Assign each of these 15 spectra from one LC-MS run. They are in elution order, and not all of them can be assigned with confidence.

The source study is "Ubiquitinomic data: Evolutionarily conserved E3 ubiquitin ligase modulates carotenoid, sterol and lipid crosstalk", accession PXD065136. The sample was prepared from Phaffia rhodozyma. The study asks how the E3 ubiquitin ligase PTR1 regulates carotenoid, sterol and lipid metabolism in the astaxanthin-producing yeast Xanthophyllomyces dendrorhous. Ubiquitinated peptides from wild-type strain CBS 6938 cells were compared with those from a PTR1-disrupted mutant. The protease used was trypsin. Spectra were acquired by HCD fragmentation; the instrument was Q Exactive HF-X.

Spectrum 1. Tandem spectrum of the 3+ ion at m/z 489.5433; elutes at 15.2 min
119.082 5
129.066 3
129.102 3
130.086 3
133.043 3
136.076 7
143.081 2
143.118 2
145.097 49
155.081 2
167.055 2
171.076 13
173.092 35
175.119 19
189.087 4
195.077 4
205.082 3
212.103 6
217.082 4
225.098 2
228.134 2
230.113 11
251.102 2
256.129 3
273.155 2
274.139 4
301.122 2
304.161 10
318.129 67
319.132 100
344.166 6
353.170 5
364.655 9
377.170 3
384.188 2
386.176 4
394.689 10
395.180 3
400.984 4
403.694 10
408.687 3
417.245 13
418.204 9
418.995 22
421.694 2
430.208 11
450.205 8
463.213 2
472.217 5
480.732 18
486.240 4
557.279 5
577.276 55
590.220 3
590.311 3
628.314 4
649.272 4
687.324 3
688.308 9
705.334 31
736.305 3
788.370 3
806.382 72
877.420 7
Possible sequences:
- TDYSDEQAASSHR [fairly high, 90%]
Bond coverage: 5 of 12; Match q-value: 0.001; Organism: Phaffia rhodozyma
Fragment annotation: 136.076 immonium Y; 175.119 y1; 189.087 a2; 217.082 b2; 486.240 y4; 557.279 y5; 628.314 y6
Probably co-isolated: TATQC[+57.0215]LER, charge 2, m/z 489.74; its peaks: 173.092 b2; 274.139 b3; 304.161 y2; 417.245 y3; 577.276 y4; 705.334 y5; 806.382 y6; 877.420 y7

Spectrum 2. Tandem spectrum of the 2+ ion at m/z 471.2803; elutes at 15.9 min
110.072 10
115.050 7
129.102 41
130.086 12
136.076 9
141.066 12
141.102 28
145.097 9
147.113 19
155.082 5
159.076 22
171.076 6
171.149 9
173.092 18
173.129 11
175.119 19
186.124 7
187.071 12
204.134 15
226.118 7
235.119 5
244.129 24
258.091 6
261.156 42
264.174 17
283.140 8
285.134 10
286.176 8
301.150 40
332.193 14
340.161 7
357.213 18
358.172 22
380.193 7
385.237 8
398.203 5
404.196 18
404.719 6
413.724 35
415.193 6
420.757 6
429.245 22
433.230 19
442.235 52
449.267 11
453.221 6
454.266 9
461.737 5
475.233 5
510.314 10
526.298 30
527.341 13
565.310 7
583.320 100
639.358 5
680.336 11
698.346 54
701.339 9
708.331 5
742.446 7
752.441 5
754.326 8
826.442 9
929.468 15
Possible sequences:
- TALEPVRR [fairly high, 90%]
Bond coverage: 5 of 7; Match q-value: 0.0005; Organism: Phaffia rhodozyma
Fragment annotation: 145.097 a2; 155.082 b2-H2O; 173.092 b2; 175.119 y1; 264.174 y4++; 286.176 b3; 385.237 y6++; 420.757 y7++; 510.314 y4-NH3; 527.341 y4; 639.358 y5-NH3; 752.441 y6-NH3

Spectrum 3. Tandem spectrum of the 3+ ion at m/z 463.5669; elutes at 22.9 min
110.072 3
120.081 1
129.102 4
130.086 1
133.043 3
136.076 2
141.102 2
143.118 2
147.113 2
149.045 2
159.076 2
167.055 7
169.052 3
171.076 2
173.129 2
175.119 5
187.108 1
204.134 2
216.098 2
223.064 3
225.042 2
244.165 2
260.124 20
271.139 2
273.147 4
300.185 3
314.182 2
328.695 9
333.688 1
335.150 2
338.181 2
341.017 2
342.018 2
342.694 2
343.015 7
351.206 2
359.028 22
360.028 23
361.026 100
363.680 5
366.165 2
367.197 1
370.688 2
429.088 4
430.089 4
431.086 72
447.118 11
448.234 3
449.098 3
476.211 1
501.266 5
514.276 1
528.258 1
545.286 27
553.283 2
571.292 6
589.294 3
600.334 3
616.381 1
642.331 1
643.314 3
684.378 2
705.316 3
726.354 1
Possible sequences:
- RGK[+114.0429]DLC[+57.0215]PLC[+57.0215]R [fairly high, 90%]
Bond coverage: 6 of 9; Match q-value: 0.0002; Organism: Phaffia rhodozyma
Fragment annotation: 133.043 immonium C(cam); 175.119 y1; 273.147 y4++; 333.688 b5-H2O++; 335.150 y2; 342.694 b5++; 448.234 y3; 528.258 y4-NH3; 545.286 y4; 553.283 b4-H2O; 571.292 b4; 684.378 b5; 705.316 y5

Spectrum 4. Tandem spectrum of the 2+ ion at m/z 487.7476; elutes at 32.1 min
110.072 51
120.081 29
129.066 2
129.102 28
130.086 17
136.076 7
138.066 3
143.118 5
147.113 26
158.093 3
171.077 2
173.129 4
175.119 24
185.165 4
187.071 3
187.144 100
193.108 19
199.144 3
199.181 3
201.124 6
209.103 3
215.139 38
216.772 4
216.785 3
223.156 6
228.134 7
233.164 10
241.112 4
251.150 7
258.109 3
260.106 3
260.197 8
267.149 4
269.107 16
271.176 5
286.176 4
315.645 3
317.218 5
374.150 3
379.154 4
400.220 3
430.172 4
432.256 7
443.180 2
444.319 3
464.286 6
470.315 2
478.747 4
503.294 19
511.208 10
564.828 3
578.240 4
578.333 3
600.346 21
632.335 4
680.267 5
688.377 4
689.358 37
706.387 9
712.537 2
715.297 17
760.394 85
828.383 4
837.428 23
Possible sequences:
- HMQNFGLK [high, 99%]
Bond coverage: 7 of 7; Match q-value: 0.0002; Organism: Phaffia rhodozyma
Fragment annotation: 110.072 immonium H; 120.081 immonium F; 129.102 y1-H2O; 130.086 y1-NH3; 147.113 y1; 241.112 a2; 260.197 y2; 269.107 b2; 317.218 y3; 374.150 internal-MQN; 379.154 b3-H2O; 464.286 y4; 511.208 b4; 578.333 y5; 689.358 y6-NH3; 706.387 y6; 715.297 b6; 828.383 b7; 837.428 y7
Probably co-isolated: TLAGEAGISR, charge 2, m/z 487.77; its peaks: 175.119 y1; 215.139 b2; 286.176 b3; 432.256 y4; 503.294 y5; 632.335 y6; 760.394 y8

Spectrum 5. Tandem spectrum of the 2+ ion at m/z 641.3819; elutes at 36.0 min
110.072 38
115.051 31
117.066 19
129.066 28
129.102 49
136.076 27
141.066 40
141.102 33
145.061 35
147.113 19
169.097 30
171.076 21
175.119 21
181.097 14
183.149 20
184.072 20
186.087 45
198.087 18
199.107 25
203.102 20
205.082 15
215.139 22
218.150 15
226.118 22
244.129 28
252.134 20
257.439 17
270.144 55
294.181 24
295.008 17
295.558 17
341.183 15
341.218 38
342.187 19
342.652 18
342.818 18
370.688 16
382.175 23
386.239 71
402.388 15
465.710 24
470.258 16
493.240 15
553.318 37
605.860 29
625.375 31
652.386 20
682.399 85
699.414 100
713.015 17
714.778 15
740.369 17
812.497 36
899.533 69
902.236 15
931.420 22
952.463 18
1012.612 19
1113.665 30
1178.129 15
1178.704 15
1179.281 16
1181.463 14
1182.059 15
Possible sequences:
- APTLSLGGAKPAAK [high, 99%]
Bond coverage: 9 of 13; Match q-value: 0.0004; Organism: Phaffia rhodozyma
Fragment annotation: 129.102 y1-H2O; 141.102 a2; 147.113 y1; 169.097 b2; 186.087 internal-GGA; 218.150 y2; 252.134 b3-H2O; 270.144 b3; 386.239 y4; 470.258 b5; 605.860 y13++; 699.414 y8; 812.497 y9; 899.533 y10; 1012.612 y11; 1113.665 y12

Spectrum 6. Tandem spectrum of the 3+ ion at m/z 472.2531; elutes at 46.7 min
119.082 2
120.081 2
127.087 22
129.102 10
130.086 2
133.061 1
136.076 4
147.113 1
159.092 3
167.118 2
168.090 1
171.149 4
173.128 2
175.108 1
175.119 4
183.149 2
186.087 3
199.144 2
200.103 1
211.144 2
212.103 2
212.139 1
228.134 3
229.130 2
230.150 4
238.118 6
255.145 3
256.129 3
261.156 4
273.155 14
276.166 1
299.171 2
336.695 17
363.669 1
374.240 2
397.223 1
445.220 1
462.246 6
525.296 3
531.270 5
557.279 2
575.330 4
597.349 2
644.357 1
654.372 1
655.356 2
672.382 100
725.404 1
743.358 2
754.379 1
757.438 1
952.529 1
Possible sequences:
- TTYPNLQAHTLR [fairly high, 90%]
Bond coverage: 5 of 11; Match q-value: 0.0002; Organism: Phaffia rhodozyma
Fragment annotation: 136.076 immonium Y; 175.108 a2; 175.119 y1; 255.145 y4-NH3++; 525.296 y9++; 597.349 y5; 725.404 y6; 952.529 y8

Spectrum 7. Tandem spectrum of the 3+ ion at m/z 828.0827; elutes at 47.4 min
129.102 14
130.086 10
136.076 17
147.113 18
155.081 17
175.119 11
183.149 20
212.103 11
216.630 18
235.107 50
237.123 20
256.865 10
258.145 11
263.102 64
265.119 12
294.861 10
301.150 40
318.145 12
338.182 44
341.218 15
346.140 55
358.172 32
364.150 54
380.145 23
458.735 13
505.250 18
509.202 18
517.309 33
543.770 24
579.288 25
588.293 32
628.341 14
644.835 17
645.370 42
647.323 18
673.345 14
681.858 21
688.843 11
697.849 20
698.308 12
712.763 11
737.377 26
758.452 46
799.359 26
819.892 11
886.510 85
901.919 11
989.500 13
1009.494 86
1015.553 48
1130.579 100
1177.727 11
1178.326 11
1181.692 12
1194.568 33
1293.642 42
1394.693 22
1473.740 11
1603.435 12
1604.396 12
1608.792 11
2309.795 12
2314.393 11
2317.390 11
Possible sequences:
- KPQPDVHNSTALGQPITSTGDYR [fairly high, 90%]
Bond coverage: 9 of 22; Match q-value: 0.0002; Organism: Phaffia rhodozyma
Fragment annotation: 136.076 immonium Y; 175.119 y1; 338.182 y2; 458.735 b8++; 505.250 y9++; 543.770 b10-H2O++; 579.288 b11-H2O++; 588.293 b11++; 644.835 b12++; 673.345 b13++; 698.308 y6; 737.377 b14++; 799.359 y7; 1009.494 y9; 1194.568 y11; 1473.740 b14

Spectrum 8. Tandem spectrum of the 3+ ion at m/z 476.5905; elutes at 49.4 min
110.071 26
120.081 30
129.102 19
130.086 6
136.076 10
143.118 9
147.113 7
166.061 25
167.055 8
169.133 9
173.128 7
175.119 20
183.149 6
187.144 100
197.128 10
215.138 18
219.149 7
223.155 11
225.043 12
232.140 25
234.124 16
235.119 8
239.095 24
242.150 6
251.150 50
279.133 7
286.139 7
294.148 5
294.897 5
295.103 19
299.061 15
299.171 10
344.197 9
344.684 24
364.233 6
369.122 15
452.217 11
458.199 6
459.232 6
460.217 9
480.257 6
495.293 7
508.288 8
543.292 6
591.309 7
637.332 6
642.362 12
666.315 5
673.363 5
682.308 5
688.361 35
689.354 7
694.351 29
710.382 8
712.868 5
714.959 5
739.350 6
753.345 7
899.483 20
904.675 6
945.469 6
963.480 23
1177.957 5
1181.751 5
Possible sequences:
- TIIHPLATESAM[+15.9949]K [high, 99%]
Bond coverage: 7 of 12; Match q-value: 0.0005; Organism: Phaffia rhodozyma
Fragment annotation: 110.071 immonium H; 129.102 y1-H2O; 130.086 y1-NH3; 147.113 y1; 187.144 a2; 197.128 b2-H2O; 215.138 b2; 294.148 y2; 364.233 internal-IIH; 452.217 y4; 682.308 y6; 753.345 y7; 899.483 y9-CH4SO; 945.469 y9-H2O; 963.480 y9

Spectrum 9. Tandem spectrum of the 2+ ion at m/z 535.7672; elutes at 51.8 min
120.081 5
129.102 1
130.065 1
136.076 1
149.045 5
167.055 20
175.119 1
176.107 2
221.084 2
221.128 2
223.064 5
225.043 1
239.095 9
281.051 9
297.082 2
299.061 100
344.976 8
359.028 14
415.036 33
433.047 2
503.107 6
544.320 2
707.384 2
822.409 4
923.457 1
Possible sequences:
- FTDYAQLGR [fairly high, 90%]
Bond coverage: 5 of 8; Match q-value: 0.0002; Organism: Phaffia rhodozyma
Fragment annotation: 120.081 immonium F; 136.076 immonium Y; 175.119 y1; 221.128 a2; 544.320 y5; 707.384 y6; 822.409 y7; 923.457 y8

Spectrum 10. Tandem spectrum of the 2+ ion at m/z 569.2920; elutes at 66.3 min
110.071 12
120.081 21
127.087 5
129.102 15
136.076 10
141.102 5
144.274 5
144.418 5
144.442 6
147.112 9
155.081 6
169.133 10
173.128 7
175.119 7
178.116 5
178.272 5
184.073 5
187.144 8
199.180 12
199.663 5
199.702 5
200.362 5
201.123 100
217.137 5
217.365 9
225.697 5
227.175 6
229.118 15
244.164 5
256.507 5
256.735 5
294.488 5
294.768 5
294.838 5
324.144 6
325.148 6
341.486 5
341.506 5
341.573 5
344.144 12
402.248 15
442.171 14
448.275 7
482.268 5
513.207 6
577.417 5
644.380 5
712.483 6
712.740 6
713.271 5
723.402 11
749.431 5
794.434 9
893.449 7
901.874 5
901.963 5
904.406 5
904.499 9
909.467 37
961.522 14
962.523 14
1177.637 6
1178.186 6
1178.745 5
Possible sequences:
- DIDAFQTSLK [high, 99%]
Bond coverage: 5 of 9; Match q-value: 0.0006; Organism: Phaffia rhodozyma
Fragment annotation: 120.081 immonium F; 129.102 y1-H2O; 147.112 y1; 201.123 a2; 229.118 b2; 344.144 b3; 448.275 y4; 723.402 y6; 794.434 y7; 909.467 y8

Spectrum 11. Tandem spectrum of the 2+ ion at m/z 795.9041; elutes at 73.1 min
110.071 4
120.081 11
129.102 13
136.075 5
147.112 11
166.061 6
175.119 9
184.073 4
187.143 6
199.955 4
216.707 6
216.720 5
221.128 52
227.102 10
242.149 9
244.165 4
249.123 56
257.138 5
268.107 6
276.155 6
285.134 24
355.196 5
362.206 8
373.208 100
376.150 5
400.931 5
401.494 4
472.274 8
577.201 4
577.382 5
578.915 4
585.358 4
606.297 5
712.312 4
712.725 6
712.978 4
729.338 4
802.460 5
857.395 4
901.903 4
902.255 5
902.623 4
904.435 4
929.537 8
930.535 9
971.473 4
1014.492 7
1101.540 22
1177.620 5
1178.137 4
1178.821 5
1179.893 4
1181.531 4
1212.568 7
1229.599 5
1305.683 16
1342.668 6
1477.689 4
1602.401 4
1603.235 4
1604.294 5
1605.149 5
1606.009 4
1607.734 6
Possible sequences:
- TFLQGNETDLVPEK [high, 99%]
Bond coverage: 8 of 13; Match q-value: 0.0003; Organism: Phaffia rhodozyma
Fragment annotation: 120.081 immonium F; 129.102 y1-H2O; 147.112 y1; 221.128 a2; 227.102 internal-PE; 242.149 internal-LQ; 249.123 b2; 276.155 y2; 355.196 y3-H2O; 362.206 b3; 373.208 y3; 472.274 y4; 585.358 y5; 606.297 y11-H2O++; 1101.540 y10; 1212.568 y11-NH3; 1229.599 y11

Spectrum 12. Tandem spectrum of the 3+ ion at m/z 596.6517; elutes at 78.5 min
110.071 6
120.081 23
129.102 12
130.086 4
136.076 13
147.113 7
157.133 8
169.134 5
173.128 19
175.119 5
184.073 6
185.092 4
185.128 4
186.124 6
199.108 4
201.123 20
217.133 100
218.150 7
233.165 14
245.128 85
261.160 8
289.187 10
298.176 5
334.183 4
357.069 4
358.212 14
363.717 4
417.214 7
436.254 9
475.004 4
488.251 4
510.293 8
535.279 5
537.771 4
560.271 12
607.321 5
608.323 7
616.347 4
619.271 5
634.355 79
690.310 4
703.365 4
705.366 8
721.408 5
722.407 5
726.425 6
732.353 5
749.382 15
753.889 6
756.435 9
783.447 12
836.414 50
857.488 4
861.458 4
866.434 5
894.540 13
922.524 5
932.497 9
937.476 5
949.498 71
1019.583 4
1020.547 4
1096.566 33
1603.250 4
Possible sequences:
- LAPTLAFHASINNSFGK [fairly high, 90%]
Bond coverage: 7 of 16; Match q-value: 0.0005; Organism: Phaffia rhodozyma
Fragment annotation: 110.071 immonium H; 120.081 immonium F; 129.102 y1-H2O; 130.086 y1-NH3; 147.113 y1; 157.133 a2; 185.128 b2; 186.124 y2-H2O; 535.279 y15+++; 537.771 y10++; 703.365 y13++; 753.889 y14++; 866.434 y8; 937.476 y9

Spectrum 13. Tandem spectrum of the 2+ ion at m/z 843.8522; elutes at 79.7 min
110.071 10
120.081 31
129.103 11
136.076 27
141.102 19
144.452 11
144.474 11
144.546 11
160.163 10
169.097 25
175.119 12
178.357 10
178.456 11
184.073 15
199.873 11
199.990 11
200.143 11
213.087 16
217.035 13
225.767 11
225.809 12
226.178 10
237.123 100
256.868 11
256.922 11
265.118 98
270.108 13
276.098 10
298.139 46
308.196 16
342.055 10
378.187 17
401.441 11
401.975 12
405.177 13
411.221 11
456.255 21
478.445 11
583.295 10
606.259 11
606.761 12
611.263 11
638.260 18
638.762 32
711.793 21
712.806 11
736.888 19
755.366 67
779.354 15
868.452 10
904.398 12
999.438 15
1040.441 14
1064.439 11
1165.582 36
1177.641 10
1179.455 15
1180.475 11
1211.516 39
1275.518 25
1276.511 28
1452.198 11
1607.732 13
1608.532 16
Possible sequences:
- TYFPDGYTMSMAM[+15.9949]R [low, 45%]
- TYFPDGYTMSM[+15.9949]AMR [low, 45%]
The doubt is over which residue is modified.
Organism: Phaffia rhodozyma
Fragment annotation for the first candidate: 120.081 immonium F; 136.076 immonium Y; 175.119 y1; 237.123 a2; 265.118 b2; 270.108 internal-PDG; 606.259 b5-H2O; 611.263 y5; 638.260 y11++; 711.793 y12++; 779.354 y7-CH4SO; 999.438 y9-CH4SO; 1211.516 y11-CH4SO; 1275.518 y11; 1276.511 b11-H2O

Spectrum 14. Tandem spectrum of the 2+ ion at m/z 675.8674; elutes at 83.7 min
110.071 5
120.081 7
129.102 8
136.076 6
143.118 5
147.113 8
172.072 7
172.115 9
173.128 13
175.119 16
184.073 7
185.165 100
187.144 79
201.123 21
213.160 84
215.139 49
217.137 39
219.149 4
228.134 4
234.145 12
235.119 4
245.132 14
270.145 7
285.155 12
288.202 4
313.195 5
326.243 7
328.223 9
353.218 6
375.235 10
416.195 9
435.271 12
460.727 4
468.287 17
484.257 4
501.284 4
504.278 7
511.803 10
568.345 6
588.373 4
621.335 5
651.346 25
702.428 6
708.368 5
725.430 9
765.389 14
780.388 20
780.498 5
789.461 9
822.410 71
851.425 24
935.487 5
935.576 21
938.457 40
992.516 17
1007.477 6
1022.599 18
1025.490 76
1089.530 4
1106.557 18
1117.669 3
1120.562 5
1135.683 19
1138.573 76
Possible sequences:
- LVLSSAEFESLR [high, 99%]
Bond coverage: 10 of 11; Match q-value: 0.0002; Organism: Phaffia rhodozyma
Fragment annotation: 120.081 immonium F; 173.128 internal-LS-CO; 175.119 y1; 185.165 a2; 201.123 internal-LS; 213.160 b2; 288.202 y2; 326.243 b3; 375.235 y3; 460.727 y8-H2O++; 504.278 y4; 651.346 y5; 780.388 y6; 851.425 y7; 938.457 y8; 1007.477 y9-H2O; 1025.490 y9; 1120.562 y10-H2O; 1138.573 y10

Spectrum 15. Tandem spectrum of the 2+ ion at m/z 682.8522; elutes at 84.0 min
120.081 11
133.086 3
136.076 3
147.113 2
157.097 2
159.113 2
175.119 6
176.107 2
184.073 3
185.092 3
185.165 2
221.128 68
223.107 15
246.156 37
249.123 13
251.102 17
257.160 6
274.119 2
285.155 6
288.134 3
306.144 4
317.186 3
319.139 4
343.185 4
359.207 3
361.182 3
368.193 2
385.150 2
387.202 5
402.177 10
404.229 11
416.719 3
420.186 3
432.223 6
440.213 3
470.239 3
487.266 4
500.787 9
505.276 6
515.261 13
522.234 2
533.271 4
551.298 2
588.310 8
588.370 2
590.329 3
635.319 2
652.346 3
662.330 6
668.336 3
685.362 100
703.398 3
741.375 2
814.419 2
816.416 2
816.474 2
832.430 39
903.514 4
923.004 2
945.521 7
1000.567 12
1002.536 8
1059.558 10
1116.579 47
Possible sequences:
- TFGGGLFPGGIDAR [high, 99%]
Bond coverage: 10 of 13; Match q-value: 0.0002; Organism: Phaffia rhodozyma
Fragment annotation: 120.081 immonium F; 175.119 y1; 221.128 a2; 246.156 y2; 249.123 b2; 285.155 internal-GGGL; 288.134 b3-H2O; 306.144 b3; 319.139 internal-FGGG; 343.185 y7++; 361.182 y3; 402.177 b5-H2O; 416.719 y8++; 420.186 b5; 440.213 internal-PGGID; 505.276 a6; 515.261 b6-H2O; 533.271 b6; 588.310 y6; 662.330 b7-H2O; 668.336 y7-NH3; 685.362 y7; 814.419 y8-H2O; 832.430 y8; 945.521 y9; 1002.536 y10; 1059.558 y11; 1116.579 y12
Probably co-isolated: SYLPSLDSGAILK, charge 2, m/z 682.38; its peaks: 147.113 y1; 251.102 b2; 588.370 y6; 703.398 y7; 903.514 y9; 1000.567 y10